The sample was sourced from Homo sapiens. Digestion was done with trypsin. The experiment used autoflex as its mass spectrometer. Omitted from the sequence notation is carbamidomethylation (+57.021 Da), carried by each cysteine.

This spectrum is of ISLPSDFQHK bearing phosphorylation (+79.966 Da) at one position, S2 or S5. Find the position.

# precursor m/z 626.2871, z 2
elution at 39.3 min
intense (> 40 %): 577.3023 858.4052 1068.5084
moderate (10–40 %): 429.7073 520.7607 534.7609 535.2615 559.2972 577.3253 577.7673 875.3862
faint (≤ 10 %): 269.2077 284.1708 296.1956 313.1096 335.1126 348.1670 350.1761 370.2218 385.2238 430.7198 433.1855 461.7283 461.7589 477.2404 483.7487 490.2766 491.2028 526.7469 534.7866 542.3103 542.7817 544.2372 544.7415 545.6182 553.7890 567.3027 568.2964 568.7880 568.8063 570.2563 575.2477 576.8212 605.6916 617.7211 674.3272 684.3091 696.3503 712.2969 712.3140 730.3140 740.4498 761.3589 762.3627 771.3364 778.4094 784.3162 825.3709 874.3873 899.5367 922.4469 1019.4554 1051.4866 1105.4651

The modification is located at S2, i.e. IS[+79.9663]LPSDFQHK. When tested against y_7++ at 429.7073, y_6 at 761.3589 and y_7 at 858.4052, the placement at S2 holds and the placement at S5 does not.

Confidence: very high
Labelled peaks:
577.30,precursor-H3PO4++
858.41,y_7
559.30,y_4
429.71,y_7++
520.76,y_9-H3PO4++
674.33,y_5
296.20,b_3-H3PO4
761.36,y_6
284.17,y_2
477.24,y_8-H2O++
575.25,PSDFQ internal
1105.47,b_9
544.24,b_9-H2O++